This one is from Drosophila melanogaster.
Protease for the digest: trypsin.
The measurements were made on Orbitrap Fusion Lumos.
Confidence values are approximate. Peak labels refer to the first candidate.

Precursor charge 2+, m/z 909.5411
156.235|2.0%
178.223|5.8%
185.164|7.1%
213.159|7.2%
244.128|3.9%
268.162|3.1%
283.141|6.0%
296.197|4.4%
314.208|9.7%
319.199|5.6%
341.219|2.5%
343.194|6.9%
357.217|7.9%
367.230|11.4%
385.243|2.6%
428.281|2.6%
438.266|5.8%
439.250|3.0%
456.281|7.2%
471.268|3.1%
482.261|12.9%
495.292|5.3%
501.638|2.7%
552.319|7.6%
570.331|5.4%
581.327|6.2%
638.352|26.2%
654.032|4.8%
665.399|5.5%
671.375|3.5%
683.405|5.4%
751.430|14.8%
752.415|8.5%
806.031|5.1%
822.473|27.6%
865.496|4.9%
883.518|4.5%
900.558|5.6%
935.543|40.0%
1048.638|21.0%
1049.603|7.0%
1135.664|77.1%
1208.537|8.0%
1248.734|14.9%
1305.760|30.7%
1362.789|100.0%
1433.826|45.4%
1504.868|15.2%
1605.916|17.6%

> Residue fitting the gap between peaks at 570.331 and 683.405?
For a gap of 113.074, the match is leucine or isoleucine (L/I), with residue mass 113.084.

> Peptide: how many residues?
Number of residues: 19.

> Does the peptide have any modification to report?
No, none to report.

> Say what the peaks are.
1362.789 [y14], 1135.664 [y11], 1433.826 [y15], 935.543 [y9], 1305.760 [y13], 822.473 [y8], 638.352 [y6], 1048.638 [y10], 1605.916 [y17], 1504.868 [y16], 1248.734 [y12], 751.430 [y7], 482.261 [y4], 367.230 [b4-H2O], 314.208 [b3], 552.319 [b7-H2O], 456.281 [b5], 213.159 [b2], 185.164 [a2], 581.327 [y5], 438.266 [b5-H2O], 319.199 [y3], 665.399 [b8-H2O], 683.405 [b8], 570.331 [b7], 495.292 [b6-H2O], 883.518 [b10], 296.197 [b3-H2O], 244.128 [internal TAA], 385.243 [b4], 341.219 [internal ALGV]

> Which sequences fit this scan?
VLTAAGGLSLLALGVYTAK 0.99

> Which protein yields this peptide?
ATPase family AAA domain-containing protein 3A homolog (bor, Q9VEX6), residues 253 to 271.